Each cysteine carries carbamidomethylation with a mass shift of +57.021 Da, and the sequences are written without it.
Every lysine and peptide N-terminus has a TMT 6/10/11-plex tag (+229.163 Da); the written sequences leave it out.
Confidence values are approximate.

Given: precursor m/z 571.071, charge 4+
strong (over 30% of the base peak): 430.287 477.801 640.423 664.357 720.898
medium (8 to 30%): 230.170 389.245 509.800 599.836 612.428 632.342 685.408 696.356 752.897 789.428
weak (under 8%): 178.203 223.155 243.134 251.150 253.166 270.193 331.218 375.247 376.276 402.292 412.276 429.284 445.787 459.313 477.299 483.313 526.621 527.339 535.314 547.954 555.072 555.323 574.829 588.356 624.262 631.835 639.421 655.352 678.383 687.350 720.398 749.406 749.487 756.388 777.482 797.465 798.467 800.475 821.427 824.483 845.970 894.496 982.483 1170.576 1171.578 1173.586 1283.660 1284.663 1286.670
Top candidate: TVPLHLEEDIRPEM[Oxidation]K
Probability: 0.99
Other contenders: none found
Chemical formula: C95[13C]8H171N23[15N]2O30S; Bonds covered: 11 of 14; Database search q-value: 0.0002; From protein: Acyl-CoA desaturase 1 (Scd1, P13516); Species: Mus musculus; Measured neutral mass: 2280.255 Da; Order not fixed by the main ion series: I10-R11, P12-M14
Peaks accounted for: y(1) = 376.276, y(4) = 749.406, y(6)++ = 509.800, y(8)++ = 631.835, y(9)++ = 696.356, y(10)++ = 752.897, y(11)++ = 821.427, y(11)+++ = 547.954, b(1) = 331.218, b(2) = 430.287, b(3) = 527.339, b(4) = 640.423, b(5) = 777.482, b(5)++ = 389.245, b(6)++ = 445.787, b(8)++ = 574.829, b(9)++ = 632.342, y(2)-CH4SO = 459.313, y(3)-CH4SO = 588.356, y(4)-CH4SO = 685.408, y(6)-CH4SO++ = 477.801, y(8)-CH4SO++ = 599.836, y(9)-CH4SO++ = 664.357, y(9)-H2O++ = 687.350, y(10)-CH4SO++ = 720.898, y(11)-CH4SO++ = 789.428, b(2)-H2O = 412.276, a(2) = 402.292, a(4) = 612.428, a(5) = 749.487, parent-CH4SO++++ = 555.072, int LH-CO = 223.155, int LE = 243.134, int LH = 251.150, int IR = 270.193, tag ion = 230.170, parent-CH4SO++++ isotope = 555.323

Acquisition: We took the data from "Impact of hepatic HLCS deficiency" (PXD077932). The sample was taken from Mus musculus. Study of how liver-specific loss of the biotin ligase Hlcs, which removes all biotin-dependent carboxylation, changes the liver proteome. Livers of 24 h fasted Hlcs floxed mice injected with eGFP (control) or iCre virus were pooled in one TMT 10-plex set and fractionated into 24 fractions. The sample: run type: fraction series; material: liver; genotype: Hlcs floxed; time: 24 h fasted; tmt mix: eGFP-injected control and iCre-injected Hlcs liver knockout; fraction: 1. Digestion protease: trypsin. The fragmentation method was HCD, and the measurements were made on Orbitrap Fusion Lumos.